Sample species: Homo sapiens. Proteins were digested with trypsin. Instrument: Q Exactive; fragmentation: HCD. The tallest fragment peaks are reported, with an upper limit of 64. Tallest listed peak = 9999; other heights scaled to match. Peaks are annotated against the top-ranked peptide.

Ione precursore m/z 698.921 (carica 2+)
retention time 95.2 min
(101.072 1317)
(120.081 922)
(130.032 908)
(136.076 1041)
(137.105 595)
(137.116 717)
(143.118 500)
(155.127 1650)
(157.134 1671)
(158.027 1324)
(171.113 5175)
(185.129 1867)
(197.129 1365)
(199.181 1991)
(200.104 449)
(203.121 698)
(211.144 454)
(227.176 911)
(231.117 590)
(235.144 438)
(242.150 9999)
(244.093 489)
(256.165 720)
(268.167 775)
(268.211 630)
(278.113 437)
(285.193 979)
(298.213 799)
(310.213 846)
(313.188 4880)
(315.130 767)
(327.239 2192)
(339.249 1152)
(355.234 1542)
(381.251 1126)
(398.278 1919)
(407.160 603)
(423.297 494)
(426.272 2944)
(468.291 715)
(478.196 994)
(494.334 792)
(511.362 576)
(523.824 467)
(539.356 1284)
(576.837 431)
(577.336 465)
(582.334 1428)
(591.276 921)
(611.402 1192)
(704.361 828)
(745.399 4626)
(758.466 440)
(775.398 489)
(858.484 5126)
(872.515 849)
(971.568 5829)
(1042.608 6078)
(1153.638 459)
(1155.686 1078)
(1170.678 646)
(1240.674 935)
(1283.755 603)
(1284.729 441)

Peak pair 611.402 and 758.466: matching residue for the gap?
The separation is 147.064, consistent with phenylalanine (F) at residue mass 147.068.

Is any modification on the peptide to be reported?
Yes. Modification list: a heavy SILAC label on K12.

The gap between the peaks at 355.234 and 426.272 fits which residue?
The gap amounts to 71.038; the matching residue is alanine (A) at residue mass 71.037.

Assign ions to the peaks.
y9 (1042.61); LQA internal (313.19); b4 (426.27); a3 (327.24); a2 (199.18); a4 (398.28); y1 (155.13); b3 (355.23); immonium Q (101.07); y5 (611.40); immonium F (120.08); b2 (227.18); y7 (872.52); y1-H2O (137.12); y10 (1170.68); y11 (1283.76); y10-NH3 2+ (577.34); y6 (758.47)

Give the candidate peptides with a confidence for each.
ILQAVNFPFLVK[Label:13C(6)15N(2)] 90%

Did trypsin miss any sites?
None were missed.